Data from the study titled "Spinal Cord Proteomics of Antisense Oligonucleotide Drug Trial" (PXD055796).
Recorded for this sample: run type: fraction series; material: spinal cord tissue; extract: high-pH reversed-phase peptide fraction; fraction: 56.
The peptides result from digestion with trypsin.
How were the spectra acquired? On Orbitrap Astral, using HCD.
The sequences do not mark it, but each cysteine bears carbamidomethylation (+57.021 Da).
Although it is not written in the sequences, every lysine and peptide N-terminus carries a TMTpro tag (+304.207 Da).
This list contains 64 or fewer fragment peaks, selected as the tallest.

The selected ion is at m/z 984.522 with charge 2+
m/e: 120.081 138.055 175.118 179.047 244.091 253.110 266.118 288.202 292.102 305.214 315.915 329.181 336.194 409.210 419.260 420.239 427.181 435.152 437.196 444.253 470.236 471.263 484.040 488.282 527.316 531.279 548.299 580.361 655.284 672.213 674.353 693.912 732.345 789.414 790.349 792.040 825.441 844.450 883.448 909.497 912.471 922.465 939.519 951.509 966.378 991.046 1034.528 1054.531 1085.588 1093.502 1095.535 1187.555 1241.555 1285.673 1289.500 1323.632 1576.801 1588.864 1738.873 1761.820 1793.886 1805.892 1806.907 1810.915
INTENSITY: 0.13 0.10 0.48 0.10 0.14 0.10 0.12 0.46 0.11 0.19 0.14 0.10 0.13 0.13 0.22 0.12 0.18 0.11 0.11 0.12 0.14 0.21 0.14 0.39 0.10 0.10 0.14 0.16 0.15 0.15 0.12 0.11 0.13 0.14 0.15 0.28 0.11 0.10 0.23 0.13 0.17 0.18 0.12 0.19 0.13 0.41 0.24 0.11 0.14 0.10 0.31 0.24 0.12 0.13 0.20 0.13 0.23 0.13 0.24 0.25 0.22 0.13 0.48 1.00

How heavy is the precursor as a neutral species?
Using (m/z − 1.00728) × 2, the mass is 1967.029 Da.

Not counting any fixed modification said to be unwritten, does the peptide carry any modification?
No, there is none to report.

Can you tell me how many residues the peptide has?
Length: 14 residues.

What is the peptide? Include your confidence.
SYQEAIQQLDAELR (prob. 0.99)

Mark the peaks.
y1 175.118; y2 288.202; y4 488.282; y7 844.450; y9 1085.588; y11 1285.673; y13 1576.801; b5 883.448; a2 527.316; intact tag 305.214

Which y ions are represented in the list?
y1, y2, y4, y7, y9, y11 and y13.